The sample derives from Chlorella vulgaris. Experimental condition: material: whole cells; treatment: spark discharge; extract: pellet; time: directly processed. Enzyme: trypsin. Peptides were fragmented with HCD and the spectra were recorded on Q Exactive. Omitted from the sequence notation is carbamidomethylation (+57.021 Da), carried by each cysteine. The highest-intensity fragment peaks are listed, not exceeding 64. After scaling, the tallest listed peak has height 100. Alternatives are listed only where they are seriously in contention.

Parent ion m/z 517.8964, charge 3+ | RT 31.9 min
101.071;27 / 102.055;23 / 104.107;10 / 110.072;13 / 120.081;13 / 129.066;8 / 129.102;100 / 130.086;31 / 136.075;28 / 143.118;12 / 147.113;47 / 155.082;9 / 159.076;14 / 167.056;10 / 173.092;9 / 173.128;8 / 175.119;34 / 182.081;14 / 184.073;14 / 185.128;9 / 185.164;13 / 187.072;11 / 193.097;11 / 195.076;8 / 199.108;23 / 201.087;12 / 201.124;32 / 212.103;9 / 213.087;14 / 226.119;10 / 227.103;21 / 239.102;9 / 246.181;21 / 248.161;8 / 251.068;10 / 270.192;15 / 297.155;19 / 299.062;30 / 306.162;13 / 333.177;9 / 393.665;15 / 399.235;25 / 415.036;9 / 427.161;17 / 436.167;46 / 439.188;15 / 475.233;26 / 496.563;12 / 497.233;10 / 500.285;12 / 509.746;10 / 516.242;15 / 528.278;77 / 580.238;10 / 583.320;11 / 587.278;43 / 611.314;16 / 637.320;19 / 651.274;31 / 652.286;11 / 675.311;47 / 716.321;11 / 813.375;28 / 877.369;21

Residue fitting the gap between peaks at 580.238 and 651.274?
The match is alanine (A): gap 71.036, residue mass 71.037.

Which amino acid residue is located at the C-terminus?
R, that is, arginine.

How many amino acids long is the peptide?
12 residues long.

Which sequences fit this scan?
RLEEM[Oxidation]PEAEM[Oxidation]ER
Match probability: 0.99
Competing matches: n/a

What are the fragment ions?
102.055 is immonium E | 175.119 is y1 | 270.192 is b2 | 399.235 is b3 | 439.188 is y7++ | 496.563 is precursor-CH4SO+++ | 500.285 is a4 | 516.242 is y4-CH4SO | 528.278 is b4 | 580.238 is y4 | 587.278 is y5-CH4SO | 611.314 is b5-CH4SO | 651.274 is y5 | 675.311 is b5 | 716.321 is y6-CH4SO | 813.375 is y7-CH4SO | 877.369 is y7